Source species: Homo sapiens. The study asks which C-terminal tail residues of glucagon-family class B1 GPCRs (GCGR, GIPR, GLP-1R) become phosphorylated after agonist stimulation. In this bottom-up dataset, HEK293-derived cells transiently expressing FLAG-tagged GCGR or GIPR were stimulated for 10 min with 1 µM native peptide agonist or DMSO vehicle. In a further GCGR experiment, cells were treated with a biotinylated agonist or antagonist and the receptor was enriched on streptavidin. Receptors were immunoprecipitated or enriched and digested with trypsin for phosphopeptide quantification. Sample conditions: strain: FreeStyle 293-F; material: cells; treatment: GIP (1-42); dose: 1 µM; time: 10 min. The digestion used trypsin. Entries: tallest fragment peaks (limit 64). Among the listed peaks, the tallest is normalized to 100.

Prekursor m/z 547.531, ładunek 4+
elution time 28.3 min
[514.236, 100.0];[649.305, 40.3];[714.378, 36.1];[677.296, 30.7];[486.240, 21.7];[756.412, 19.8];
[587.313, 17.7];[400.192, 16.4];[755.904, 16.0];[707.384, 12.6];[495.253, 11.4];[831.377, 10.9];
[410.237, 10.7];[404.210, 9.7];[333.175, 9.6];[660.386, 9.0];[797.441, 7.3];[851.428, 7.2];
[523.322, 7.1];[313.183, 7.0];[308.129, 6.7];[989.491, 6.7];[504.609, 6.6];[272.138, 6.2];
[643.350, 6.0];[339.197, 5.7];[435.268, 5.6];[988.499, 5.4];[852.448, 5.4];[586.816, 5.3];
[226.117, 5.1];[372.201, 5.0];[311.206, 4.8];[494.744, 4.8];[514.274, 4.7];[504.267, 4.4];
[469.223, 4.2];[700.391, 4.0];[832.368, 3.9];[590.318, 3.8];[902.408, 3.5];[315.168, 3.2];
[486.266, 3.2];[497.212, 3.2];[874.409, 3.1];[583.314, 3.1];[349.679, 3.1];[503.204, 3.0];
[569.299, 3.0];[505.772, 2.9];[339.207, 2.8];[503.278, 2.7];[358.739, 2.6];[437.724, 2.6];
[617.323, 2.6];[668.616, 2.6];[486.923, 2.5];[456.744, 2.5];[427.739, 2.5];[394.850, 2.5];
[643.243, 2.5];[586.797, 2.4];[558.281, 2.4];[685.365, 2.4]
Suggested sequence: RDQNYPGAIAIHHPNVAE(cam)K
How sure: likely
Peak identities: 333.175 [y2], 404.210 [y3], 503.278 [y4], 617.323 [y5], 714.378 [y6], 851.428 [y7], 988.499 [y8], 494.744 [y8^2], 586.816 [y10^2], 643.350 [y11^2], 707.384 [y13^2], 755.904 [y14^2], 504.267 [y14^3], 272.138 [b2], 400.192 [b3], 514.236 [b4], 677.296 [b5], 831.377 [b7], 902.408 [b8], 315.168 [y2-H2O], 486.240 [y8-NH3^2], 497.212 [b4-NH3], 372.201 [a3], 649.305 [a5], 874.409 [a8], 226.117 [PGA internal], 313.183 [GAIA internal], 410.237 [PGAIA internal], 435.268 [IAIH internal], 523.322 [PGAIAI internal], 756.412 [y14^2 M+1]